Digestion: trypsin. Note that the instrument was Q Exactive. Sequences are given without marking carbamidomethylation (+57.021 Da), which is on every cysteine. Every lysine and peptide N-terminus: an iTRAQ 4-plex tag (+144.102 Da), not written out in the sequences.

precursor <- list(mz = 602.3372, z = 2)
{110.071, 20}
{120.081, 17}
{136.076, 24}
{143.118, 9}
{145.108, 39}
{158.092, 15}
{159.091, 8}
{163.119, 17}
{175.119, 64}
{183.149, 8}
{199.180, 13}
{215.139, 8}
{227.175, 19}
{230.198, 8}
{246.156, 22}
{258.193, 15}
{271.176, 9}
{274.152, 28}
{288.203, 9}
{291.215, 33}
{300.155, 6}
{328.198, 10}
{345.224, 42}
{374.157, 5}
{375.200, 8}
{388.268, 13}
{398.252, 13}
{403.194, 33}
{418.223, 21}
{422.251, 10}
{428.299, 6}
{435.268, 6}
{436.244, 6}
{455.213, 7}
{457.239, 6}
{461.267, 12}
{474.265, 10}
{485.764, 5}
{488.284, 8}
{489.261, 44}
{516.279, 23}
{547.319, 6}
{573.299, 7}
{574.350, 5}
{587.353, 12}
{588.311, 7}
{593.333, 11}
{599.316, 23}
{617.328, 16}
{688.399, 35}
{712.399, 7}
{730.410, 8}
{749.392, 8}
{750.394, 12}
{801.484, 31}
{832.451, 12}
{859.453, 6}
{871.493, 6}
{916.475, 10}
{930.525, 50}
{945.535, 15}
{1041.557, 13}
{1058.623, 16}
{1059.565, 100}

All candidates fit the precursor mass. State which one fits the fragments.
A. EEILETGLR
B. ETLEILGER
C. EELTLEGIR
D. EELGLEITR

It is C, EELTLEGIR.

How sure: 0.99
Fragment annotation: 145.108 [intact tag]; 158.092 [y(1)-NH3+]; 175.119 [y(1)+]; 215.139 [int LT]; 246.156 [a(1)+]; 271.176 [y(2)-NH3+]; 274.152 [b(1)+]; 288.203 [y(2)+]; 300.155 [int LEG]; 328.198 [y(3)-NH3+]; 345.224 [y(3)+]; 375.200 [a(2)+]; 403.194 [b(2)+]; 457.239 [y(4)-NH3+]; 474.265 [y(4)+]; 488.284 [a(3)+]; 516.279 [b(3)+]; 587.353 [y(5)+]; 593.333 [p-H2O++]; 599.316 [b(4)-H2O+]; 617.328 [b(4)+]; 688.399 [y(6)+]; 712.399 [b(5)-H2O+]; 730.410 [b(5)+]; 801.484 [y(7)+]; 859.453 [b(6)+]; 916.475 [b(7)+]; 930.525 [y(8)+]